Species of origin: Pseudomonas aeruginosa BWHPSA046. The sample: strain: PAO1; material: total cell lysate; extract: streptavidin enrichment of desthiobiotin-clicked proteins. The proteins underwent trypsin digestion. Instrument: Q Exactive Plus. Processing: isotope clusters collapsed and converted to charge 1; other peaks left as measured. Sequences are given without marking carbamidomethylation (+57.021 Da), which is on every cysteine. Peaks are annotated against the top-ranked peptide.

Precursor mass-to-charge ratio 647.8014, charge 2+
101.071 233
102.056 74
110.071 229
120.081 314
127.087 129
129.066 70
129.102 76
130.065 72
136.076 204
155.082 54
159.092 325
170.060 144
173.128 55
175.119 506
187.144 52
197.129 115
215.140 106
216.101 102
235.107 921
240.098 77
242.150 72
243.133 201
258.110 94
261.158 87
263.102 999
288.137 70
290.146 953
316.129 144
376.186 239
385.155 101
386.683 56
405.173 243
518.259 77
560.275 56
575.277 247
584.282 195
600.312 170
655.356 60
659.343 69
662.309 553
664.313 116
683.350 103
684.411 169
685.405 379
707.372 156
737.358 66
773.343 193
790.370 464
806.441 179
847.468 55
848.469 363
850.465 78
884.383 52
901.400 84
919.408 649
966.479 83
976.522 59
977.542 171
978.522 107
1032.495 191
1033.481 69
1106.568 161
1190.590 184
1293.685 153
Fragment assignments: 101.07 (imm. Q); 102.06 (imm. E); 120.08 (imm. F); 175.12 (y1); 215.14 (internal LE-CO); 235.11 (a2); 240.10 (internal EQ-H2O); 243.13 (internal LE); 258.11 (internal EQ); 261.16 (internal FL); 263.10 (b2); 290.15 (y2); 376.19 (b3); 386.68 (y7-H2O^2); 405.17 (y3); 518.26 (y4); 575.28 (y5); 662.31 (y6); 773.34 (y7-NH3); 790.37 (y7); 901.40 (y8-H2O); 919.41 (y8); 1032.50 (y9)
Interpretation: DFLEQSGLN[+0.9840]DR, 99%
Modifications: deamidation on N9
Elemental formula: C54H83N15O22
Theoretical neutral mass: 1293.5837 Da
Error: +3.5 ppm
Intensity explained: 59%
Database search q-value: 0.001
Protein match: Phosphoenolpyruvate synthase (ppsA, Q02KR1)
Residues: 53-63